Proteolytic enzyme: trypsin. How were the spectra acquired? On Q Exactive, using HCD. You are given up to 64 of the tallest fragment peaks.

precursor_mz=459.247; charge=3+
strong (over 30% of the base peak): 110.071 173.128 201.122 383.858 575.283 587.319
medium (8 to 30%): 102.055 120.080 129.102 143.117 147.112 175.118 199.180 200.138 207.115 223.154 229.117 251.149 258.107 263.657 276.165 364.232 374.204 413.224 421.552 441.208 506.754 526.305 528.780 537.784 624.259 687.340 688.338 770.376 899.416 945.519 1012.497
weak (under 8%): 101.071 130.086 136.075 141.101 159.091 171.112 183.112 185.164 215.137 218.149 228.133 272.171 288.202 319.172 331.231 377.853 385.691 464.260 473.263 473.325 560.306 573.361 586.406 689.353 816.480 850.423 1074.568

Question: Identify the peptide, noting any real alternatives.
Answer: LLHLEDELHTR
Confidence: 0.99

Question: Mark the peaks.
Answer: 175.118: y1, 276.165: y2, 413.224: y3, 207.115: y3^2, 526.305: y4, 263.657: y4^2, 770.376: y6, 385.691: y6^2, 899.416: y7, 1012.497: y8, 506.754: y8^2, 575.283: y9^2, 383.858: y9^3, 421.552: y10^3, 364.232: b3, 850.423: b7, 319.172: y5-H2O^2, 441.208: y7-H2O^2, 199.180: a2, 102.055: imm. E, 110.071: imm. H
Further peaks fit a co-eluting peptide: SLVEEDKLELAK, 3+, precursor 458.59. Ions: 147.112: y1, 201.122: b2, 218.149: y2, 331.231: y3, 573.361: y5, 816.480: y7, 945.519: y8, 1074.568: y9